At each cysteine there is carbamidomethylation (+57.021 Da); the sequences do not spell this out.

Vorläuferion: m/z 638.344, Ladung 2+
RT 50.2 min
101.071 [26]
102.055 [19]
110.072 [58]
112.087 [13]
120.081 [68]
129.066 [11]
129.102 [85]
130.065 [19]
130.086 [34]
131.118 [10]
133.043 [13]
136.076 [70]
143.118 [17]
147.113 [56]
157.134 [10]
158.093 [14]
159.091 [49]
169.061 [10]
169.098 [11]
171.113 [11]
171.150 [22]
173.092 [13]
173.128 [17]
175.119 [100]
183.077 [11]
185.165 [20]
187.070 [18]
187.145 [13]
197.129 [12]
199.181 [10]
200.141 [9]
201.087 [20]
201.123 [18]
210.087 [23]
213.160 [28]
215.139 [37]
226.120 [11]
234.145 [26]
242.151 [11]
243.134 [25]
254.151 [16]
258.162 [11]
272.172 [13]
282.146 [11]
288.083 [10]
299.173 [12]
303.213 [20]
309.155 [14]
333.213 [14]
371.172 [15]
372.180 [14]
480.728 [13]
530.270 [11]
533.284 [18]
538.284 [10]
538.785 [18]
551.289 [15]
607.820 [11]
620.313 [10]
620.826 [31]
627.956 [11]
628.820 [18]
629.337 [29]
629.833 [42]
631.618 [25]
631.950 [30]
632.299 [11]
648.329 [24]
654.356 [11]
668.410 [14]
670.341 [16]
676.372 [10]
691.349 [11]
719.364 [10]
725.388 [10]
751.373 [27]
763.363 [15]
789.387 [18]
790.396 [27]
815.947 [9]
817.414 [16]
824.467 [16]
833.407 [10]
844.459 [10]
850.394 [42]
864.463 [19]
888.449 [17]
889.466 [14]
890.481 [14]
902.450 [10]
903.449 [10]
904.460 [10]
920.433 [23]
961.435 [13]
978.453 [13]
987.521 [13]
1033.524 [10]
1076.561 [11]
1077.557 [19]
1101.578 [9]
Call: [+42.0106]-RNVIEAVYNR
Reliability: 80%
Competing matches: none
Observed mass: 1274.673 Da
Ions assigned:
| m/z | ion |
|---|---|
| 102.055 | immonium E |
| 112.087 | immonium R-NH3 |
| 136.076 | immonium Y |
| 158.093 | y1-NH3 |
| 175.119 | y1 |
| 533.284 | y4-H2O |
| 551.289 | y4 |
| 629.337 | p-H2O(2+) |
| 629.833 | p-NH3(2+) |
| 654.356 | b5 |
| 725.388 | b6 |
| 751.373 | y6 |
| 824.467 | b7 |
| 864.463 | y7 |
| 987.521 | b8 |
| 1077.557 | y9 |
| 1101.578 | b9 |

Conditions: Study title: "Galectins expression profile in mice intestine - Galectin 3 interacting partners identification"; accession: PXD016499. Organism(s): Mus musculus. The sample: strain: C57BL/6; material: jejunum enterocytes. Peptides were generated by digestion with trypsin. Ion dissociation was performed by HCD.